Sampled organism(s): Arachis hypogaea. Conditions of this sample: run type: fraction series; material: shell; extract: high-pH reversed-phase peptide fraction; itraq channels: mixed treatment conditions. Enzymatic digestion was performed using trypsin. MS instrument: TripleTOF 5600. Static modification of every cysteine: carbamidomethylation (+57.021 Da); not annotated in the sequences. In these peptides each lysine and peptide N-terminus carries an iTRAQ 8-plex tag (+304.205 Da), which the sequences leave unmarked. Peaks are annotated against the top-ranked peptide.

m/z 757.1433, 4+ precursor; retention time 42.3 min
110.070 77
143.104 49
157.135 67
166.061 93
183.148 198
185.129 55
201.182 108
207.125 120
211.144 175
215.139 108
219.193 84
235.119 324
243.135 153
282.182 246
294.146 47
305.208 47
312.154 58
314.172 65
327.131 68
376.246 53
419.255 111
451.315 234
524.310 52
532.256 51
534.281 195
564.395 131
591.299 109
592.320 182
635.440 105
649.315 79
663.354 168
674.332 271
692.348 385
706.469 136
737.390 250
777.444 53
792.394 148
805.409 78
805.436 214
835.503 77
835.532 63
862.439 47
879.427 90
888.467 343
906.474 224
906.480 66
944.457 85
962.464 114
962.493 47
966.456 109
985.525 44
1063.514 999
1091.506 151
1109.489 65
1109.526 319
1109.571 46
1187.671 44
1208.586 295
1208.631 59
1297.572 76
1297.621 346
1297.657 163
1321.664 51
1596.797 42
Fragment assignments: y7 737.390, y10 +GGD 966.456, y11 +P 1063.514, y11^2 532.256, y13 +PH 1297.621, y13^2 649.315, y16 +LSV 1596.797, b1 +N 419.255, b2 +D 534.281, b3 +G 591.299, b4 +T 692.348, b5 +L 805.436, b6 +T 906.480, b9 +PLA 1187.671, b23^2 1297.657, b4-18 674.332, b6-18 888.467, b7-18 985.525, internal LA-28 157.135, internal PL-28 183.148, internal LA 185.129, internal PH-28 207.125, internal PL 211.144, internal TL 215.139, internal PH 235.119, internal PLA 282.182, internal AIE 314.172, internal PGGD 327.131, H immonium 110.070
Proposed peptides: {"NDGTLTPLAIELSVPHPGGDTFGAVSR": "almost certain, 99%"}
Modifications: only the fixed ones
Theoretical neutral mass: 3024.5823 Da
Precursor error: -12.6 ppm
Bonds covered: 13 of 26
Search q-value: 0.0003
Neutral mass: 3024.544 Da
Likely co-fragmented peptide: ATDAESTEVILEAALK (3+, m/z 757.09): y1 451.315, b3 592.320, y3 635.440, b4 663.354, y4 706.469, b6 879.427, b8 1109.526, b9 1208.586, b10 1321.664